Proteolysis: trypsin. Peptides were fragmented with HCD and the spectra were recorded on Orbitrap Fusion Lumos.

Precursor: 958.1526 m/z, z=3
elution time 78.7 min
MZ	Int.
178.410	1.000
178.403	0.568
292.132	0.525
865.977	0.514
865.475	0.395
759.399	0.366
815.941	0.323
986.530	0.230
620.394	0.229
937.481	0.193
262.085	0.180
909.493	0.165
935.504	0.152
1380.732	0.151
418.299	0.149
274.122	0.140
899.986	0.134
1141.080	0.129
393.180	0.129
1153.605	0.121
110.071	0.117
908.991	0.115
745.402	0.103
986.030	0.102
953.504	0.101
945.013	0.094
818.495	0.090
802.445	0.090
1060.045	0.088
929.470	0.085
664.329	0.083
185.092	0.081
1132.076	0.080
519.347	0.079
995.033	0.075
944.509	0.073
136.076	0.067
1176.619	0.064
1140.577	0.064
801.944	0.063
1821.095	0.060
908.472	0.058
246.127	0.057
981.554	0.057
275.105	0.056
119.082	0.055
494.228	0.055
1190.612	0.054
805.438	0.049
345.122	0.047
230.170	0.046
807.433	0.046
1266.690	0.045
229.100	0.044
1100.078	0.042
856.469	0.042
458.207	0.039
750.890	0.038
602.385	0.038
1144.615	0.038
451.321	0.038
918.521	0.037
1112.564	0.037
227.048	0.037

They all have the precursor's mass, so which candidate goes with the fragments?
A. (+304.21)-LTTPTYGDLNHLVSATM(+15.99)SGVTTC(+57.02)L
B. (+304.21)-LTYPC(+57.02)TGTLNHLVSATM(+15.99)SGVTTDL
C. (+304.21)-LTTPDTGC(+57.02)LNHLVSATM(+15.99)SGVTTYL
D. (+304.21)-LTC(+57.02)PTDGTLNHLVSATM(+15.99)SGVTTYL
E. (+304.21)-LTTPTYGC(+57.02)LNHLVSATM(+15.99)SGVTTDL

A = (+304.21)-LTTPTYGDLNHLVSATM(+15.99)SGVTTC(+57.02)L. Matched b and y ions: 18 for A, 2 for B, 3 for C, 2 for D and 5 for E.

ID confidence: high, 99%
Peak identities: [(110.071, "imm H"), (136.076, "imm Y"), (262.085, "internal TC(+57.02)"), (274.122, "y2-H2O"), (292.132, "y2"), (393.180, "y3"), (418.299, "b1"), (494.228, "y4"), (519.347, "b2"), (602.385, "b3-H2O"), (620.394, "b3"), (750.890, "b11-NH3++"), (759.399, "b11++"), (807.433, "b12-NH3++"), (815.941, "b12++"), (818.495, "b5"), (856.469, "b13-H2O++"), (865.475, "b13++"), (865.977, "b13++ 13C"), (899.986, "b14-H2O++"), (908.991, "b14++"), (909.493, "b14++ 13C"), (935.504, "b15-H2O++"), (944.509, "b15++"), (945.013, "b15++ 13C"), (981.554, "b6"), (986.030, "b16-H2O++"), (986.530, "b16-H2O++ 13C"), (995.033, "b16++"), (1060.045, "b17-NH3++"), (1140.577, "b19++"), (1141.080, "b19++ 13C"), (1153.605, "b8"), (1266.690, "b9"), (1380.732, "b10")]